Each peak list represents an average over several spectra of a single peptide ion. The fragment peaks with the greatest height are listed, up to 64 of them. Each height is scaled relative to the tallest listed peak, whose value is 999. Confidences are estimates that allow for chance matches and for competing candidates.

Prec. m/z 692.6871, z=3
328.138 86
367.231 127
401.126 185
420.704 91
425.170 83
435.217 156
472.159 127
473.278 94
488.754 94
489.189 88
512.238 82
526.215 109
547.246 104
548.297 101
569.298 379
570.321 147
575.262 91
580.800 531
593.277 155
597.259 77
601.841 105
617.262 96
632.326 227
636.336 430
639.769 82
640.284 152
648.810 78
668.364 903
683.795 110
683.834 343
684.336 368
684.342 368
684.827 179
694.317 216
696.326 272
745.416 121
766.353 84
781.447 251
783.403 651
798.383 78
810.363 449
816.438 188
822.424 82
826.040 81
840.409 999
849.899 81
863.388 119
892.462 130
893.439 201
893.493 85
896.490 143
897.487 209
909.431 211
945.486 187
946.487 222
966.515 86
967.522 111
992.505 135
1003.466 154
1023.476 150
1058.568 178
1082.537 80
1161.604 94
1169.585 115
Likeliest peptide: DSSVHAVNVNSGQIVGSLVGH [99%]
Chemical formula: C87H142N28O31
Peak labels: b10²⁺ = 512.238 | b5 = 526.215 | b11-NH3²⁺ = 547.246 | y6 = 569.298 | b12-H2O²⁺ = 575.262 | b6 = 597.259 | b13-NH3²⁺ = 639.769 | y7 = 668.364 | b7 = 696.326 | y8 = 781.447 | b8 = 810.363 | y9-NH3 = 892.462 | b9 = 909.431 | y10 = 966.515 | b10 = 1023.476

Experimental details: The sample material stems from Zea mays. Precursor fragmentation: CID.